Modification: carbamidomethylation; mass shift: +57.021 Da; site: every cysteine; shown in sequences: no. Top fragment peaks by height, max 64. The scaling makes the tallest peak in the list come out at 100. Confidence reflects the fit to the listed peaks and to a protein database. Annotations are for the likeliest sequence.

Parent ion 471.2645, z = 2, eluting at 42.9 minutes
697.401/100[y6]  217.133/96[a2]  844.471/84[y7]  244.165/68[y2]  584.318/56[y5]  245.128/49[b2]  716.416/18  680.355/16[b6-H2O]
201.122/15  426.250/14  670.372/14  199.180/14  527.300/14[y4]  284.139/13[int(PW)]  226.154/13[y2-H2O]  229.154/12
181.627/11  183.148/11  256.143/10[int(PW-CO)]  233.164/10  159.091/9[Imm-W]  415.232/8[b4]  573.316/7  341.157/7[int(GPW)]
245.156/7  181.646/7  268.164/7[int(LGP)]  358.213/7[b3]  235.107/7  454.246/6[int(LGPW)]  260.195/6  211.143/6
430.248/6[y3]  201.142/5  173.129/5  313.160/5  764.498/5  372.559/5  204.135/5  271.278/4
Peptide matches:
  PFLGPWPK: 0.99
PTMs: none
Formula: C49H68N10O9
Error: -2.8 ppm
Intensity explained: 75%
Source protein: Altered inheritance of mitochondria protein 9, mitochondrial (AIM9, P40053)
Protein positions: 331-338
Species: Saccharomyces cerevisiae
Order not fixed by the main ion series: P7-K8

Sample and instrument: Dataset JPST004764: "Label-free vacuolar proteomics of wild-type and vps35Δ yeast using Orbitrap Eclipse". Taxonomy: Saccharomyces cerevisiae. Conditions of this sample: strain: BY4741; material: isolated vacuoles; genotype: vps35 deletion; time: stationary phase. Proteins were proteolysed with trypsin. Run on Orbitrap Eclipse, fragmented with HCD.